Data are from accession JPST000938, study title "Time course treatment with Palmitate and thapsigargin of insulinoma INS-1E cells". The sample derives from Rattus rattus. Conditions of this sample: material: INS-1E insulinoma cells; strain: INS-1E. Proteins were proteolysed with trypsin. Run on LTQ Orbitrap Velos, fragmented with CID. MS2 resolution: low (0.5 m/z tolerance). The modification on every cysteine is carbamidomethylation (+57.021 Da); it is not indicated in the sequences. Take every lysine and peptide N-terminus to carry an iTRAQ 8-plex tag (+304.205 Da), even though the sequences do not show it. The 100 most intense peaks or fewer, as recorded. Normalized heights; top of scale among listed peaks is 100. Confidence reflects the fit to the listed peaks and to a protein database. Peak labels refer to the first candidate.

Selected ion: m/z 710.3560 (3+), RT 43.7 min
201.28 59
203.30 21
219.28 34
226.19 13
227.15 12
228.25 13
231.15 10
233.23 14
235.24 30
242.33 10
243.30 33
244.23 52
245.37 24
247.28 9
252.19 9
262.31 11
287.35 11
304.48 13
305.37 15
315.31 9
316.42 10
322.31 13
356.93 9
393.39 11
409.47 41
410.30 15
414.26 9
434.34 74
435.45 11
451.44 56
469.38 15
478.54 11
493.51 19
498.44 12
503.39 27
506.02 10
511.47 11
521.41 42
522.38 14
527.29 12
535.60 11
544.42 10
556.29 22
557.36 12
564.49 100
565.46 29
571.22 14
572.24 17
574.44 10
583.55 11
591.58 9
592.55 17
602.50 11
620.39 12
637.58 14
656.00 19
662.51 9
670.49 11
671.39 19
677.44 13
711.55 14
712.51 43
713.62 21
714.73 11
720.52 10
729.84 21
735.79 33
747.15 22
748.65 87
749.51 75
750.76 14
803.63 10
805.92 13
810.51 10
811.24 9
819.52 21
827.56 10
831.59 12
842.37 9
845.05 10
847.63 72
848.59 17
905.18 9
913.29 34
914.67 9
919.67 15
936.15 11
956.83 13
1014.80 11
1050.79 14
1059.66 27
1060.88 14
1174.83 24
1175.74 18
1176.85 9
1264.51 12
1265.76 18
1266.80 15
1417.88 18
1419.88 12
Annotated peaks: b_4 = 748.65, b_1 = 434.34, b_5 = 847.63, y_5 = 712.51, b_2 = 521.41, y_3 = 409.47, y_4 = 565.46, b_7 = 1059.66, b_2-H2O = 503.39, y_5 iso1 = 713.62, a_2 = 493.51, b_10 = 1417.88, a_3 = 592.55, y_3 iso1 = 410.30, b_2 iso1 = 522.38, y_2 = 322.31, b_3 = 620.39, b_1 iso1 = 435.45, y_7 2+ = 478.54, b_3-H2O = 602.50, y_6-NH3 = 810.51, a_4 = 720.52, y_6 = 827.56
Top candidate: ESVQVPDDQDFRSFR
Match confidence: 99%
PTMs: only the fixed ones; Theoretical neutral mass: 2128.0492 Da; Precursor error: -1.4 ppm; Explained intensity: 31%; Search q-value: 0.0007; Source protein: StAR-related lipid transfer domain containing 10 (Stard10, Q5BJN1); Neutral mass: 2128.046 Da